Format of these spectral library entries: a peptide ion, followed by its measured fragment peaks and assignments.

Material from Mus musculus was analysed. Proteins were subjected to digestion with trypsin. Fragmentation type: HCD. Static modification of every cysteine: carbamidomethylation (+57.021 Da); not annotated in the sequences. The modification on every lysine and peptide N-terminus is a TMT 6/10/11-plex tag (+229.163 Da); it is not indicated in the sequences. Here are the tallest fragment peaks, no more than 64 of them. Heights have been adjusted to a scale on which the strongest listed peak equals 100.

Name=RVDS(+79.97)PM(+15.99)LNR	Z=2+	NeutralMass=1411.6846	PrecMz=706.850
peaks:
- mz:110.072 h:11
- mz:112.088 h:6 ann:immonium R-NH3
- mz:140.059 h:3
- mz:158.093 h:3 ann:y1-NH3
- mz:163.213 h:3
- mz:175.119 h:25 ann:y1
- mz:230.171 h:6 ann:intact tag
- mz:232.155 h:3
- mz:272.137 h:4 ann:y2-NH3
- mz:344.250 h:11
- mz:386.272 h:10 ann:b1
- mz:402.248 h:4 ann:y3
- mz:457.347 h:9 ann:a2
- mz:485.343 h:4 ann:b2
- mz:554.306 h:4
- mz:582.339 h:23 ann:y5-CH4SO
- mz:590.825 h:12
- mz:600.369 h:18 ann:b3
- mz:604.851 h:14
- mz:608.836 h:5
- mz:611.865 h:4
- mz:617.351 h:38
- mz:625.864 h:100
- mz:626.356 h:21
- mz:634.869 h:38
- mz:646.336 h:4 ann:y5
- mz:648.858 h:4
- mz:649.349 h:12
- mz:652.362 h:5
- mz:657.863 h:6 ann:precursor-H3PO4 2+
- mz:666.869 h:6
- mz:669.392 h:32 ann:b4-H3PO4
//
Est. probability: 99%

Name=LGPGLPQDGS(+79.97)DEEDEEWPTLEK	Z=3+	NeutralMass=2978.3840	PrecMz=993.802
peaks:
- mz:102.056 h:13 ann:immonium E
- mz:110.072 h:13
- mz:115.087 h:5
- mz:120.081 h:4
- mz:132.081 h:11
- mz:136.076 h:7
- mz:138.055 h:9
- mz:155.082 h:4 ann:int. GP
- mz:159.092 h:66 ann:immonium W
- mz:167.082 h:5
- mz:169.098 h:4
- mz:170.061 h:6
- mz:171.113 h:10 ann:int. GL
- mz:173.150 h:5
- mz:176.160 h:4
- mz:181.098 h:14 ann:int. PT-H2O
- mz:187.145 h:4
- mz:188.160 h:5
- mz:199.072 h:4
- mz:199.108 h:12 ann:int. PT
- mz:217.082 h:7 ann:int. DE-CO
- mz:221.137 h:4
- mz:226.119 h:12 ann:int. PQ
- mz:227.067 h:6 ann:int. DE-H2O
- mz:230.171 h:79 ann:intact tag
- mz:241.082 h:6 ann:int. EE-H2O
- mz:245.078 h:13 ann:int. DE
- mz:248.181 h:7
- mz:259.093 h:6 ann:int. EE
- mz:294.182 h:5
- mz:314.100 h:4
- mz:315.260 h:11 ann:a1
- mz:341.146 h:9 ann:int. PQD
- mz:343.255 h:22 ann:b1
- mz:356.110 h:8 ann:int. DEE-H2O
- mz:374.121 h:6 ann:int. DEE
- mz:376.277 h:49 ann:y1
- mz:398.168 h:4 ann:int. PQDG
- mz:400.277 h:24 ann:b2
- mz:408.757 h:10 ann:y5 2+
- mz:468.138 h:4
- mz:487.307 h:7 ann:y2-H2O
- mz:505.320 h:51 ann:y2
- mz:526.358 h:4 ann:a4
- mz:554.352 h:38 ann:b4
- mz:564.206 h:4
- mz:582.217 h:12
- mz:597.179 h:4
- mz:615.190 h:4
- mz:618.404 h:30 ann:y3
- mz:639.441 h:67 ann:a5
- mz:667.436 h:91 ann:b5
- mz:711.259 h:4
- mz:719.452 h:22 ann:y4
- mz:729.438 h:6
- mz:798.499 h:7 ann:y5-H2O
- mz:816.505 h:100 ann:y5
- mz:840.302 h:5
- mz:892.548 h:12 ann:b7
- mz:947.028 h:4
- mz:955.328 h:6
- mz:1002.585 h:13 ann:y6
- mz:1007.574 h:17 ann:b8
- mz:1248.643 h:4 ann:b11-H3PO4
//
Est. probability: 99%

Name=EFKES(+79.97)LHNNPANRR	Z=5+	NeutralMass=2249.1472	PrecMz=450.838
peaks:
- mz:102.056 h:12 ann:immonium E
- mz:110.072 h:100 ann:immonium H
- mz:110.097 h:3
- mz:112.088 h:8 ann:immonium R-NH3
- mz:115.087 h:14
- mz:120.081 h:13 ann:immonium F
- mz:136.076 h:3
- mz:142.087 h:7
- mz:167.082 h:3
- mz:175.120 h:19 ann:y1
- mz:184.072 h:4
- mz:193.640 h:6
- mz:220.464 h:3
- mz:230.171 h:22 ann:intact tag
- mz:231.786 h:7
- mz:252.616 h:3
- mz:261.174 h:8
- mz:266.151 h:3
- mz:288.643 h:3
- mz:291.224 h:8
- mz:298.667 h:4 ann:y5-NH3 2+
- mz:307.181 h:21 ann:y5 2+
- mz:309.682 h:30
- mz:326.166 h:4
- mz:326.838 h:11 ann:y8 3+
- mz:337.215 h:3
- mz:338.663 h:4
- mz:355.688 h:8 ann:y6-NH3 2+
- mz:358.209 h:8
- mz:359.214 h:13 ann:b1
- mz:362.191 h:10
- mz:364.201 h:12 ann:y6 2+
- mz:371.190 h:4
- mz:382.903 h:7
- mz:387.727 h:6
- mz:392.720 h:16
- mz:393.755 h:3
- mz:401.726 h:13
- mz:404.196 h:3
- mz:412.711 h:10 ann:y7-NH3 2+
- mz:418.277 h:11
- mz:419.258 h:3
- mz:421.224 h:41 ann:y7 2+
- mz:428.589 h:9
- mz:431.241 h:12 ann:precursor-H3PO4 5+
- mz:432.274 h:33 ann:b3 2+
- mz:441.709 h:3
- mz:445.226 h:3
- mz:457.253 h:4
- mz:475.934 h:5
- mz:482.798 h:9
- mz:489.754 h:20 ann:y8 2+
- mz:496.795 h:12 ann:b4 2+
- mz:499.276 h:8 ann:y4-NH3
- mz:506.281 h:4 ann:b2
- mz:523.308 h:4
- mz:526.315 h:4
- mz:531.308 h:22 ann:b5-H3PO4 2+
- mz:540.314 h:3
- mz:573.851 h:48
- mz:580.809 h:3 ann:y10-H3PO4 2+
- mz:587.850 h:33 ann:b6-H3PO4 2+
- mz:596.328 h:12 ann:y5-NH3
- mz:2239.648 h:3
//
Est. probability: 99%